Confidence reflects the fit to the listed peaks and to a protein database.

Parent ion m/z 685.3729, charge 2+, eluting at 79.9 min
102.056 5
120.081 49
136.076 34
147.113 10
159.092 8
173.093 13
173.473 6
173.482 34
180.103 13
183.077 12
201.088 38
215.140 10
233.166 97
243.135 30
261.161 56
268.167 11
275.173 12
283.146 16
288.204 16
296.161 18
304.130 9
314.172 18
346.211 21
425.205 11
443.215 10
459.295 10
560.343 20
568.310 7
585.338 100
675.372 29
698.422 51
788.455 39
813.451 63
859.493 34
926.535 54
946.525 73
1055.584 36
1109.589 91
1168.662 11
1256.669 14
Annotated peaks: 120.081 is imm(F), 136.076 is imm(Y), 147.113 is y1, 215.140 is int(TL), 233.166 is a2, 261.161 is b2, 275.173 is y2, 346.211 is y3, 459.295 is y4, 560.343 is y5, 675.372 is y6, 788.455 is y7, 859.493 is y8, 946.525 is y9, 1109.589 is y10, 1256.669 is y11
Match: IFYSALDTLAQK
ID confidence: very strong, 99%
Modifications: none | Elemental formula: C64H100N14O19 | Calculated monoisotopic mass: 1368.7289 Da | Intensity explained: 50% | Observed mass: 1368.731 Da | Order not shown by the fragments: none

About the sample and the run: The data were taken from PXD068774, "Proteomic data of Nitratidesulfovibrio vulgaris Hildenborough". Sample source (organism): Nitratidesulfovibrio vulgaris str. Hildenborough. Experimental condition: strain: Hildenborough DSM 644; material: whole cell pellet; treatment: no sulfamethoxazole; dose: 0 µM; medium: hydrogen, acetate, sulfate; time: day 31, late stationary phase; extract: tryptic digest of crude extract. The peptides result from digestion with trypsin. MS2 spectra: HCD, acquired on Orbitrap Fusion.